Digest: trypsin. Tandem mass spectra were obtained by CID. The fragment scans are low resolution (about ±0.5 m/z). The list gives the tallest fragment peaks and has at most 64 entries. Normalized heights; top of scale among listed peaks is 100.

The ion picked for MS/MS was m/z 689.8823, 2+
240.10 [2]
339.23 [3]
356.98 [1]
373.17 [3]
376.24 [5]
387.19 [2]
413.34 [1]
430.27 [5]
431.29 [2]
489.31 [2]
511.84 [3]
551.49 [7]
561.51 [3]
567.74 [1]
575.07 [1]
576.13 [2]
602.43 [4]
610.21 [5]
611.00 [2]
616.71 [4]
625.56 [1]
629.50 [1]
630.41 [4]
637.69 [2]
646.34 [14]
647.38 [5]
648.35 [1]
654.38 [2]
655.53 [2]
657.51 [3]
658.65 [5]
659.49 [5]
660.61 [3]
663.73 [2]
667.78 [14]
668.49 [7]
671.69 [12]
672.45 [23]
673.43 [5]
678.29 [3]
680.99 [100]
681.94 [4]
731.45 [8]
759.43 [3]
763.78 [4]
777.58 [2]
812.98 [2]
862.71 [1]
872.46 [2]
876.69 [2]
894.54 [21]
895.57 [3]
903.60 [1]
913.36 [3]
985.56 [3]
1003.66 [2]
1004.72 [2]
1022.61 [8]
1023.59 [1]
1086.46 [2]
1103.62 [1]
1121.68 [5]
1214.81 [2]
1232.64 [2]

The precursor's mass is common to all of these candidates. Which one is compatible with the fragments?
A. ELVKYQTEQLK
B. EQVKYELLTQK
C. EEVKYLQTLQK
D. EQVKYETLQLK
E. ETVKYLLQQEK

B. For the b and y ions, the match counts are 5 for A, 16 for B, 4 for C, 13 for D and 5 for E.

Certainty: 99%
Identified fragments: 240.10 [b2-H2O], 339.23 [b3-H2O], 376.24 [y3], 489.31 [y4], 511.84 [y8^2], 561.51 [y9^2], 602.43 [y5], 630.41 [b5-H2O], 680.99 [precursor-H2O^2], 731.45 [y6], 759.43 [b6-H2O], 872.46 [b7-H2O], 894.54 [y7], 895.57 [y7 13C], 985.56 [b8-H2O], 1003.66 [b8], 1022.61 [y8], 1023.59 [y8 13C], 1121.68 [y9], 1214.81 [b10-H2O]